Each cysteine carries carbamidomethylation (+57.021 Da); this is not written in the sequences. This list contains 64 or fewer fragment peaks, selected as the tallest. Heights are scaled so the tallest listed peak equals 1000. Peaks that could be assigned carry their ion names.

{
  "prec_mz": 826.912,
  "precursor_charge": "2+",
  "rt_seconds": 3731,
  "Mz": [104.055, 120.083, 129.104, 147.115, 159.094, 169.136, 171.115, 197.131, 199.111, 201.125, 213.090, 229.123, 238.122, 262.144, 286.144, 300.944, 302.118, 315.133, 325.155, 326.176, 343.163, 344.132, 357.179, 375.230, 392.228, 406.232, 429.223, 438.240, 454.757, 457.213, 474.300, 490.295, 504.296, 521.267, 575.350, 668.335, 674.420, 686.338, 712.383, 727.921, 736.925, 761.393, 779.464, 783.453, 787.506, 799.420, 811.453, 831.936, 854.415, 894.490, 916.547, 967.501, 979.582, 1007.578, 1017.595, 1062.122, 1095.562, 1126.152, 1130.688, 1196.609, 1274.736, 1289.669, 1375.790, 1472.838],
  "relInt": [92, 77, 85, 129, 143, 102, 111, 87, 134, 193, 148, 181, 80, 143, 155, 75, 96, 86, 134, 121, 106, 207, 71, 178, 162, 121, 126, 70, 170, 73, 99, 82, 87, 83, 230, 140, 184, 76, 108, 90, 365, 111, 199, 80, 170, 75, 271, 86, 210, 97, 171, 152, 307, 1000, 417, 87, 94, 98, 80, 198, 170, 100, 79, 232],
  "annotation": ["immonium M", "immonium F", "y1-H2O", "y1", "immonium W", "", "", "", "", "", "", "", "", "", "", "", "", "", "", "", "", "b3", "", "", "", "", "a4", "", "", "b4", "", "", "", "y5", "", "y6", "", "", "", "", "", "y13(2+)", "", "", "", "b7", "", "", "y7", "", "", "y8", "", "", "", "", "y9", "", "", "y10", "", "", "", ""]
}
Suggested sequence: MPDITQIWFEASSK (high, 99%)
Calculated mass: 1651.7916 Da
Intensity explained: 21%
Bond coverage: 9 of 13
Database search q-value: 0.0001
Likely co-fragmented peptide: LDGAAQRVPVPTGSLTELVTVLDK, 3+, precursor 827.15. Ions: 229.123 (b2); 262.144 (y2); 286.144 (b3); 357.179 (b4); 375.230 (y3); 474.300 (y4); 575.350 (y5); 674.420 (y6); 712.383 (b7); 787.506 (y7); 811.453 (b8); 916.547 (y8); 1007.578 (b10); 1017.595 (y9); 1130.688 (y10); 1274.736 (y12); 1375.790 (y13); 1472.838 (y14)

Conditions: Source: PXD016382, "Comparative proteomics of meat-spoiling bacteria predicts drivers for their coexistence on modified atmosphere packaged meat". The proteins underwent trypsin digestion. Spectra were recorded on Q Exactive HF-X using HCD fragmentation.